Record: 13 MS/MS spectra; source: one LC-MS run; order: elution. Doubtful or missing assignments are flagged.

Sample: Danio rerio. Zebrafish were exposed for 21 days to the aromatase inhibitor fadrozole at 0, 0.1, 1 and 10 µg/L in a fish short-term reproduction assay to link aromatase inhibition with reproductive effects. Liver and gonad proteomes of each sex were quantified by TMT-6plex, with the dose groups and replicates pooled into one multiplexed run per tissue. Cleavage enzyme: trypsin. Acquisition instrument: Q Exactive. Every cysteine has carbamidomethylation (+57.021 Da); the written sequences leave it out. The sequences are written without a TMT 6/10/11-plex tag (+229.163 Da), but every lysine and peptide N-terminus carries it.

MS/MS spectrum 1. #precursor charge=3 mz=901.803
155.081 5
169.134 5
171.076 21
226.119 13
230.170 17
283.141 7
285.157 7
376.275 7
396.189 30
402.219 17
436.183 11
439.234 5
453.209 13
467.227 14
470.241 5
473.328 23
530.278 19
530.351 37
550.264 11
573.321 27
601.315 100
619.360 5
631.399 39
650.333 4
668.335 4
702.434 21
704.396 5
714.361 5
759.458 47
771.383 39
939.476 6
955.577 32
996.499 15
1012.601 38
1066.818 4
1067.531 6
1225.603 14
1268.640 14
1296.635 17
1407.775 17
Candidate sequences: {"GDAGAP(ox)GPAGATGAP(ox)GPQGPVGATGPK": "favoured, 75%", "something else": "outside chance, 25%"}
Fragment ions: 155.081 = internal GP; 171.076 = internal P(ox)G; 226.119 = internal PQ; 230.170 = whole tag; 283.141 = internal GPQ; 376.275 = y1; 396.189 = internal P(ox)GPQ; 402.219 = b2; 453.209 = internal P(ox)GPQG; 467.227 = internal P(ox)GPAGA; 473.328 = y2; 530.278 = b4; 530.351 = y3; 550.264 = internal P(ox)GPQGP; 573.321 = a5; 601.315 = b5; 619.360 = y11++; 631.399 = y4; 702.434 = y5; 704.396 = y13++; 714.361 = b6; 759.458 = y6; 771.383 = b7; 939.476 = b9; 955.577 = y8; 996.499 = b10; 1012.601 = y9; 1067.531 = b11; 1225.603 = b13; 1268.640 = a14; 1296.635 = b14; 1407.775 = y13

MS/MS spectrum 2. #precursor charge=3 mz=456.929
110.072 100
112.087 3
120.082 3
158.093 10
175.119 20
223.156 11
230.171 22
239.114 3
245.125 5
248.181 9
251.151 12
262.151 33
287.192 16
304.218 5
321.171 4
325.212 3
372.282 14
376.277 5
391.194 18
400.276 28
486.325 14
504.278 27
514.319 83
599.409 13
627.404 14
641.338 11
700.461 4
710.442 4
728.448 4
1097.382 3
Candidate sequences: {"GINLTHIESR": "secure, 99%"}
Cleavages seen: 9 of 9
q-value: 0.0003
From protein: Phenylalanine-4-hydroxylase (pah, Q6PHI7)
Position in protein: 57-66
Fragment ions: 110.072 = immonium H; 112.087 = immonium R-NH3; 158.093 = y1-NH3; 175.119 = y1; 223.156 = internal HI-CO; 230.171 = whole tag; 239.114 = internal TH; 245.125 = y2-NH3; 251.151 = internal HI; 262.151 = y2; 287.192 = b1; 321.171 = y5++; 372.282 = a2; 391.194 = y3; 400.276 = b2; 486.325 = a3; 504.278 = y4; 514.319 = b3; 599.409 = a4; 627.404 = b4; 641.338 = y5; 700.461 = a5; 710.442 = b5-H2O; 728.448 = b5

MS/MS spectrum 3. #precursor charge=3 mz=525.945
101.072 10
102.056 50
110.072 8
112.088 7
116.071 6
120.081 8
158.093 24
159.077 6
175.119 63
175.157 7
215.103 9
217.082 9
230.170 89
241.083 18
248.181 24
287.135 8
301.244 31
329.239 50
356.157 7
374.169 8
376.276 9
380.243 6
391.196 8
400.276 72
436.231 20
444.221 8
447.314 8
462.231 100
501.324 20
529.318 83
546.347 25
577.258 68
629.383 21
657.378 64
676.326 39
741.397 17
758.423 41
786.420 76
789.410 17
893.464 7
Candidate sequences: {"VAEQELVDASER at M+1": "secure, 99%"}
Cleavages seen: 10 of 11
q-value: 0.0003
Fragment ions: 101.072 = immonium Q; 102.056 = immonium E; 112.088 = immonium R-NH3; 158.093 = y1-NH3; 159.077 = internal AS; 175.119 = y1; 215.103 = internal VD; 217.082 = internal SE; 230.170 = whole tag; 287.135 = y2-NH3; 301.244 = a1; 329.239 = b1; 374.169 = y3-NH3; 391.196 = y3; 400.276 = b2; 444.221 = y4-H2O; 462.231 = y4; 501.324 = a3; 529.318 = b3; 577.258 = y5; 629.383 = a4; 657.378 = b4; 676.326 = y6; 758.423 = a5; 786.420 = b5; 789.410 = y7

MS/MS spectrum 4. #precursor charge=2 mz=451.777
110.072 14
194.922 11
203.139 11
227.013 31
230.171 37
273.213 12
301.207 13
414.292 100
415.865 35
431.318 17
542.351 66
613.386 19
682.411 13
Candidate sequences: {"ALQASAL": "secure, 99%"}
Cleavages seen: 5 of 6
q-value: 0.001
Fragment ions: 203.139 = y2; 230.171 = whole tag; 273.213 = a1; 301.207 = b1; 414.292 = b2; 542.351 = b3; 613.386 = b4; 682.411 = b5-H2O

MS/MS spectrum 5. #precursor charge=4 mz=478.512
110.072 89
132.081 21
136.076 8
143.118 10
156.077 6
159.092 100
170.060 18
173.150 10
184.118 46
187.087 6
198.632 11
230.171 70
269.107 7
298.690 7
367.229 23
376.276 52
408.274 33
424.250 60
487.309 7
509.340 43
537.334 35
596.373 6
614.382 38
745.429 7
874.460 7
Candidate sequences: {"HGLWGSGLEMHTK": "secure, 99%"}
Cleavages seen: 7 of 12
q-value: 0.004
From protein: Betaine--homocysteine S-methyltransferase 1 (bhmt, Q32LQ4)
Position in protein: 323-335
Fragment ions: 110.072 = immonium H; 159.092 = immonium W; 184.118 = b1++; 230.171 = whole tag; 269.107 = internal MH; 298.690 = y3-H2O++; 367.229 = b1; 376.276 = y1; 424.250 = b2; 509.340 = a3; 537.334 = b3; 596.373 = y3-H2O; 614.382 = y3; 745.429 = y4; 874.460 = y5

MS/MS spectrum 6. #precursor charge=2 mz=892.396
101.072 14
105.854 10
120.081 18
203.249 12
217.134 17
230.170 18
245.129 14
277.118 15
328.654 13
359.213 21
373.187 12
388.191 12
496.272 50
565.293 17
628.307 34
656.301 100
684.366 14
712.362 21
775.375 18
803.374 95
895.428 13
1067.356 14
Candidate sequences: {"EHCFPFQQGEEF": "favoured, 65%", "something else": "outside chance, 35%"}
Fragment ions: 101.072 = immonium Q; 120.081 = immonium F; 217.134 = internal FP-CO; 230.170 = whole tag; 245.129 = internal FP; 277.118 = y2-H2O; 359.213 = b1; 373.187 = internal PFQ; 496.272 = b2; 628.307 = a3; 656.301 = b3; 775.375 = a4; 803.374 = b4

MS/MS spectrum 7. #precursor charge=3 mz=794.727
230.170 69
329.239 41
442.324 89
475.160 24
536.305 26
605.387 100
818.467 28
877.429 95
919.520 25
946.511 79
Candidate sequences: {"VLYPDEIACVDPDECK at M+1": "probable, 90%"}
Cleavages seen: 6 of 15
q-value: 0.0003
From protein: Sodium/glucose cotransporter 1 (slc5a1, Q6NWE6)
Position in protein: 334-349
Fragment ions: 230.170 = whole tag; 329.239 = b1; 442.324 = b2; 536.305 = y2; 605.387 = b3; 877.429 = y5; 946.511 = b6

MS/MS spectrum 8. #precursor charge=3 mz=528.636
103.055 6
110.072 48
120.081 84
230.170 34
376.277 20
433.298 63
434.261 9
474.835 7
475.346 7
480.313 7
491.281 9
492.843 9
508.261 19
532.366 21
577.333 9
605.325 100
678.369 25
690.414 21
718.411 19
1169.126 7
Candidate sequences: {"GFGNIAFDVGK at M+1": "secure, 99%"}
Cleavages seen: 7 of 10
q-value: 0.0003
From protein: Fibrinogen beta chain (fgb, Q6NYE1)
Position in protein: 297-307
Fragment ions: 120.081 = immonium F; 230.170 = whole tag; 376.277 = y1; 433.298 = y2; 434.261 = b2; 491.281 = b3; 532.366 = y3; 577.333 = a4; 605.325 = b4; 690.414 = a5; 718.411 = b5

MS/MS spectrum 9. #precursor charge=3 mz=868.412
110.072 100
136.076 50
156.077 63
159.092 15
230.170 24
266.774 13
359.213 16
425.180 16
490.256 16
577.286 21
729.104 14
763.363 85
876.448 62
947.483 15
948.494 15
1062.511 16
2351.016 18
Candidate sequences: {"EMSWIADTYANTIAHTDINAH": "probable, 90%"}
Cleavages seen: 8 of 20
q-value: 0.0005
From protein: glutamate dehydrogenase [NAD(P)(+)] (glud1b, Q6P3L9)
Position in protein: 216-236
Fragment ions: 110.072 = immonium H; 136.076 = immonium Y; 156.077 = y1; 159.092 = immonium W; 230.170 = whole tag; 359.213 = b1; 425.180 = internal AHTD; 490.256 = b2; 577.286 = b3; 763.363 = b4; 876.448 = b5; 947.483 = b6; 948.494 = b6 13C; 1062.511 = b7

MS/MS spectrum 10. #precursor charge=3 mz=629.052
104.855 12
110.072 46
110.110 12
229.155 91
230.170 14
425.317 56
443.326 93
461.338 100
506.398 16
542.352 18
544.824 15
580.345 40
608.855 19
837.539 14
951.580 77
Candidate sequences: {"VNVPVVGGHAGITIIPL": "probable, 90%"}
Cleavages seen: 7 of 16
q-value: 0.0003
From protein: Malate dehydrogenase (mdh2, Q7T334)
Position in protein: 191-207
Fragment ions: 110.072 = immonium H; 229.155 = y2; 230.170 = whole tag; 542.352 = b3; 544.824 = b9++; 580.345 = b10++; 608.855 = b11++; 837.539 = b6; 951.580 = b8

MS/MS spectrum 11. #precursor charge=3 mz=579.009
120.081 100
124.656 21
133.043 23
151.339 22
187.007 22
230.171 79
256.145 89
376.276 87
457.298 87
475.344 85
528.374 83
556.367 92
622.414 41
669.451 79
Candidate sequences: {"INVLCPWFVK at M+1": "secure, 99%"}
Cleavages seen: 6 of 9
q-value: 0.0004
Fragment ions: 120.081 = immonium F; 133.043 = immonium C(cam); 230.171 = whole tag; 376.276 = y1; 457.298 = b2; 475.344 = y2; 528.374 = a3; 556.367 = b3; 622.414 = y3; 669.451 = b4

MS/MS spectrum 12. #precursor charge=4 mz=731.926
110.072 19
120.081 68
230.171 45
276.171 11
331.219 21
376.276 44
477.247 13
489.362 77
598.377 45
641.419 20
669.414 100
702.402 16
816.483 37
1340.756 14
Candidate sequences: {"TPIGAFN(deam)GTLSSVPLHELGTLVIK at M+1": "probable, 90%"}
Cleavages seen: 6 of 23
From protein: Acat2 protein (acat2, Q7ZU18)
Position in protein: 14-37
Fragment ions: 110.072 = immonium H; 120.081 = immonium F; 230.171 = whole tag; 331.219 = b1; 376.276 = y1; 477.247 = internal PLHE; 489.362 = y2; 598.377 = b4; 641.419 = a5; 669.414 = b5; 816.483 = b6

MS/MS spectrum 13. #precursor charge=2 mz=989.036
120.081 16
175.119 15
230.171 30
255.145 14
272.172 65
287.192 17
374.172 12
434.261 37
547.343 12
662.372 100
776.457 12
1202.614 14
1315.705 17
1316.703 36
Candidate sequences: {"GFIDLPEFPFALEPR": "secure, 99%"}
Cleavages seen: 7 of 14
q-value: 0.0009
From protein: Betaine--homocysteine S-methyltransferase 1 (bhmt, Q32LQ4)
Position in protein: 255-269
Fragment ions: 120.081 = immonium F; 175.119 = y1; 230.171 = whole tag; 255.145 = y2-NH3; 272.172 = y2; 287.192 = b1; 374.172 = internal PEF; 434.261 = b2; 547.343 = b3; 662.372 = b4; 1202.614 = y10; 1315.705 = y11